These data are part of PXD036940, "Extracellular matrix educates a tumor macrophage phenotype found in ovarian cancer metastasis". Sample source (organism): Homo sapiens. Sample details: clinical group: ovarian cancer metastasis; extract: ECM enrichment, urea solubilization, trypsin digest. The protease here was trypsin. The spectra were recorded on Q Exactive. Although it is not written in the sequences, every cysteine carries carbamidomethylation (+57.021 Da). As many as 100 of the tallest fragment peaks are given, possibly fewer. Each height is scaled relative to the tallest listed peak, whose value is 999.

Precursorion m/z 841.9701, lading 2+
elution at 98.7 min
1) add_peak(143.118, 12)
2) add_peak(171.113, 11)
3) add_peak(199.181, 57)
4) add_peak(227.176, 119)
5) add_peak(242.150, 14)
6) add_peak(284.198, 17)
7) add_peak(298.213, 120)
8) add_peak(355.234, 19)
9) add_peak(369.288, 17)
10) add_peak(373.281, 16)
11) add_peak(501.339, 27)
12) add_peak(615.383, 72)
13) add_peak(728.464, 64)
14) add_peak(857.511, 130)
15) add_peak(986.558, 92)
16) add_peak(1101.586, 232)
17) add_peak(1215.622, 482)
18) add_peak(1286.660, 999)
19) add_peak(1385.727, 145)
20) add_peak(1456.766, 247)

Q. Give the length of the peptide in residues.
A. It has 15 residues.

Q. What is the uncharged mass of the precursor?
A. Subtract 1.00728 from the m/z and multiply the result by 2: 1681.926 Da.

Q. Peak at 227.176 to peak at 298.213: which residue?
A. The interval measures 71.037 and matches alanine (A), residue mass 71.037.

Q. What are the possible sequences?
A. LLAVANDEELNQLLK (0.99)

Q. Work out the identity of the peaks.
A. 1286.660: y11, 1215.622: y10, 1456.766: y13, 1101.586: y9, 1385.727: y12, 857.511: y7, 298.213: b3, 227.176: b2, 986.558: y8, 615.383: y5, 728.464: y6, 199.181: a2, 501.339: y4, 355.234: internal QLL, 284.198: internal LAV, 373.281: y3, 242.150: internal QL, 143.118: internal AV-CO, 171.113: internal AV

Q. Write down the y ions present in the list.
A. y3, y4, y5, y6, y7, y8, y9, y10, y11, y12 and y13.

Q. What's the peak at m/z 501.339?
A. The signal at m/z 501.339 corresponds to y4, namely the last 4 residues (QLLK), charge 1+.

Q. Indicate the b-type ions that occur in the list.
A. b2 and b3.

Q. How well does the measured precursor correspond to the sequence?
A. Calculated m/z: 841.9698; error: +0.4 ppm.